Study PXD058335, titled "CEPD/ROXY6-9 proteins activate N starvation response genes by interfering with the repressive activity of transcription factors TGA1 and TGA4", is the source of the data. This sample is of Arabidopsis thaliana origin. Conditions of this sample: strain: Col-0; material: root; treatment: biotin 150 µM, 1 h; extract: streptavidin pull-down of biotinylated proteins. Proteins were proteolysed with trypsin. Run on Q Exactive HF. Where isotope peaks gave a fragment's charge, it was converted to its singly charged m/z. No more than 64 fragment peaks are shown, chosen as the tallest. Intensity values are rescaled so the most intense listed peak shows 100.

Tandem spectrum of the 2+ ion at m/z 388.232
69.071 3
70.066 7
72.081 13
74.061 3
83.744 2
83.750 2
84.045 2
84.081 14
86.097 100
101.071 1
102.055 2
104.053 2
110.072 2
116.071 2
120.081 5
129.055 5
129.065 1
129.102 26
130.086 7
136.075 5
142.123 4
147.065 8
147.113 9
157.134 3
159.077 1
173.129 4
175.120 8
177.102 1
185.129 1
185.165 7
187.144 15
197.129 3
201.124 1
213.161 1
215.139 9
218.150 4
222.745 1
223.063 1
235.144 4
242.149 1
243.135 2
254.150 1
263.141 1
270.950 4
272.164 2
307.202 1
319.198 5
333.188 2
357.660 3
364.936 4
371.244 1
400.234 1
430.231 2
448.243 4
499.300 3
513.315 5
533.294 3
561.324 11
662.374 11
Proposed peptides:
1. ITLETAK [secure, 99%]
Share of listed intensity explained: 64%; Bond coverage: 6 of 6; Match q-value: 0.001
Peak assignments:
- 74.061: T immonium
- 84.045: E-H2O immonium
- 84.081: K-NH3 immonium
- 86.097: L/I immonium
- 102.055: E immonium
- 129.102: y1-H2O
- 130.086: y1-NH3
- 147.113: y1
- 187.144: a2
- 197.129: b2-H2O
- 201.124: y2-NH3
- 215.139: b2
- 218.150: y2
- 243.135: int. LE
- 272.164: y5-H2O 2+
- 319.198: y3
- 430.231: y4-H2O
- 448.243: y4
- 561.324: y5
- 662.374: y6